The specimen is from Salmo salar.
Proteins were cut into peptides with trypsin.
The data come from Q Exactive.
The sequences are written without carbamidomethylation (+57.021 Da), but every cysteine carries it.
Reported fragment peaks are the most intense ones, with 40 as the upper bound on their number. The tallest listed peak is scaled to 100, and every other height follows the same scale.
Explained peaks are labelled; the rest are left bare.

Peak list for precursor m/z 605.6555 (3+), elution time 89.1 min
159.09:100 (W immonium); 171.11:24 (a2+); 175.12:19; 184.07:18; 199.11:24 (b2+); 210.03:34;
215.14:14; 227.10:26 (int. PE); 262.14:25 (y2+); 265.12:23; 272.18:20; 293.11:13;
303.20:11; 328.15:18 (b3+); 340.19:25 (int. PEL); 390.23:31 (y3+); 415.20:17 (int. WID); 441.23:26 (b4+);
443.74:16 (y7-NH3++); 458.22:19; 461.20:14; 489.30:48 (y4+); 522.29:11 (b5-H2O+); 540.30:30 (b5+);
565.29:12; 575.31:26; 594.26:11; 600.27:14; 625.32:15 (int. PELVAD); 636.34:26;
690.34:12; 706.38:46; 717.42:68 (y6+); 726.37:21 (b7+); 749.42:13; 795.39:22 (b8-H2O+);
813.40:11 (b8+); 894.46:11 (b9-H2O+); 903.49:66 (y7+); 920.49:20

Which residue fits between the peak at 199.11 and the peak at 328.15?
The two peaks differ by 129.04; this matches glutamate (E), residue mass 129.04.

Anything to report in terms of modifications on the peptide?
None to report.

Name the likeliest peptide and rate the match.
TPELVADSVWIDVKDK (secure)

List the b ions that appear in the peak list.
b2, b3, b4, b5, b7 and b8.

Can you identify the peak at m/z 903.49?
The ion y7+ accounts for m/z 903.49: the last 7 residues (WIDVKDK), charge 1+.